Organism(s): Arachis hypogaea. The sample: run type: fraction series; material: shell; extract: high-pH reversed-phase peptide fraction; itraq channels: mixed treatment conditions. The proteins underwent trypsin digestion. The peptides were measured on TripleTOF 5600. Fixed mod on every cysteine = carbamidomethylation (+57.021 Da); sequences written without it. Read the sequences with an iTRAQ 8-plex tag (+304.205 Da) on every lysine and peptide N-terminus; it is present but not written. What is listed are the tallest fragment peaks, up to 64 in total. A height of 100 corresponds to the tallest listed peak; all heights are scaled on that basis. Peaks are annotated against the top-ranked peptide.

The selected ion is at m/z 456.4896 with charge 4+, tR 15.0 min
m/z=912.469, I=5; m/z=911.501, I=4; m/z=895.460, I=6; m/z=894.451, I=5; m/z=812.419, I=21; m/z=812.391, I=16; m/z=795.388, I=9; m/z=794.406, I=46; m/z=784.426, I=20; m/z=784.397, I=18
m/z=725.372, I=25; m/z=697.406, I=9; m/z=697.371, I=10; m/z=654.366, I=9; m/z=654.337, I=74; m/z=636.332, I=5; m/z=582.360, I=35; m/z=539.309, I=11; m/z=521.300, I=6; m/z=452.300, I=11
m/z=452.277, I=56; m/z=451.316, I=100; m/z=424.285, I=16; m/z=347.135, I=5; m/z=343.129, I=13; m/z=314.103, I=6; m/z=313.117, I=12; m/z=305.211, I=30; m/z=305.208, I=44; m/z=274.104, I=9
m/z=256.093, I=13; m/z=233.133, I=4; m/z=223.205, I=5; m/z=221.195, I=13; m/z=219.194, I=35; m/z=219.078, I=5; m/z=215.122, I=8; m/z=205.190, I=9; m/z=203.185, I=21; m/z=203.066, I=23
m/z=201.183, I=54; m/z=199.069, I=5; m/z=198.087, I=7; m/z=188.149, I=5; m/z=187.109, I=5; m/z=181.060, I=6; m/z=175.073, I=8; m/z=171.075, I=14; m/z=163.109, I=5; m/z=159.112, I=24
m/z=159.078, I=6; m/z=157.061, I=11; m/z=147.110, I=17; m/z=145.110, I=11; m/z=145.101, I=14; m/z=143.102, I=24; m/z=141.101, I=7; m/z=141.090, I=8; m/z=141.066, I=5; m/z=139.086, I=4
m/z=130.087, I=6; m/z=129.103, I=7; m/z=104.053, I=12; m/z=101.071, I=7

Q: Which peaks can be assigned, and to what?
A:
y1 451.316
y2 582.360
y3 697.371
y4 784.426
y5 912.469
b1 452.277
b2 539.309
b3 654.337
b4 725.372
y5-H2O 894.451
b2-H2O 521.300
b3-H2O 636.332
b5-H2O 794.406
a1 424.285
int. SV-CO 159.112
int. SV 187.109
int. SD 203.066
int. SDA-H2O 256.093
int. SDA 274.104
immonium Q 101.071
immonium M 104.053
intact tag 305.211
y5-H2O 13C 895.460

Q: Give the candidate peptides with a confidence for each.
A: {"FSDASVQSDMK": "very strong"}

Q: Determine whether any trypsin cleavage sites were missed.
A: None.

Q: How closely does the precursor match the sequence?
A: Error in ppm: -5.4 (calculated m/z 456.4921).